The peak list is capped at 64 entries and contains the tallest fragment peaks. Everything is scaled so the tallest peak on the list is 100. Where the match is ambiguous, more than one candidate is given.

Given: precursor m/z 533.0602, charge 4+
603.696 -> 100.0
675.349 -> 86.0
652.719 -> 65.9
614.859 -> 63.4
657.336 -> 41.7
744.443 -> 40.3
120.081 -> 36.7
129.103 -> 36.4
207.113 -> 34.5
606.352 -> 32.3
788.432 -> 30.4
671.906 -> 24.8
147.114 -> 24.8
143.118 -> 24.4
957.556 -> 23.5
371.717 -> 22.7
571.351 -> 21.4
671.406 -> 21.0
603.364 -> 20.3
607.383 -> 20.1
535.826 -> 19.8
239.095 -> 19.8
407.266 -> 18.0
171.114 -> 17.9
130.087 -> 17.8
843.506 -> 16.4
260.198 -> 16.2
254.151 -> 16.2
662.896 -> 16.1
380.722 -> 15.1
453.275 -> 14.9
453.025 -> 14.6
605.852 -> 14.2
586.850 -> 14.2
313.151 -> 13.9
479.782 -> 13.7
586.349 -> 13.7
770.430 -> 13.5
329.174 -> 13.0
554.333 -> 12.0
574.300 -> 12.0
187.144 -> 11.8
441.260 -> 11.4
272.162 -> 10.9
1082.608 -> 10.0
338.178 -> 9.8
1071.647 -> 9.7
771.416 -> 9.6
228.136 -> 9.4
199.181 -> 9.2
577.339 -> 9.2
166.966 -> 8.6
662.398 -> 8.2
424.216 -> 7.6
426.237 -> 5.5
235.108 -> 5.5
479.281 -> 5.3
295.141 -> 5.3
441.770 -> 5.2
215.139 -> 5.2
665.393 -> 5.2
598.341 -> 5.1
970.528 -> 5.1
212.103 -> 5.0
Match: SFKPNTLIGTLNVHTVFLK
Probability correct: 0.99
Modifications: none | Mass error: +3.4 ppm | Backbone bonds with an ion: 14 of 18 | Protein: Protein cordon-bleu (COBL, O75128) | Protein positions: 117-135 | Precursor neutral mass: 2128.212 Da
Labelled peaks:
* 120.081 = Imm-F
* 129.103 = y1-H2O
* 130.087 = y1-NH3
* 143.118 = IG-CO internal
* 147.114 = y1
* 171.114 = IG internal
* 187.144 = TL-CO internal
* 207.113 = a2
* 212.103 = PN internal
* 215.139 = TL internal
* 228.136 = LN internal
* 235.108 = b2
* 254.151 = IGT-H2O internal
* 260.198 = y2
* 272.162 = IGT internal
* 295.141 = PNT-H2O internal
* 313.151 = PNT internal
* 329.174 = b6-H2O++
* 338.178 = b6++
* 407.266 = y3
* 426.237 = PNTL internal
* 479.281 = y8++
* 535.826 = y9++
* 574.300 = b5
* 577.339 = y10-H2O++
* 586.349 = y10++
* 586.850 = y10++ isotope
* 605.852 = y11-H2O++
* 607.383 = y5
* 614.859 = y11++
* 657.336 = b6-H2O
* 662.398 = y12-H2O++
* 671.406 = y12++
* 671.906 = y12++ isotope
* 675.349 = b6
* 744.443 = y6
* 788.432 = b7
* 843.506 = y7
* 957.556 = y8

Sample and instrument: Derived from Homo sapiens. Note that fragmentation was by HCD.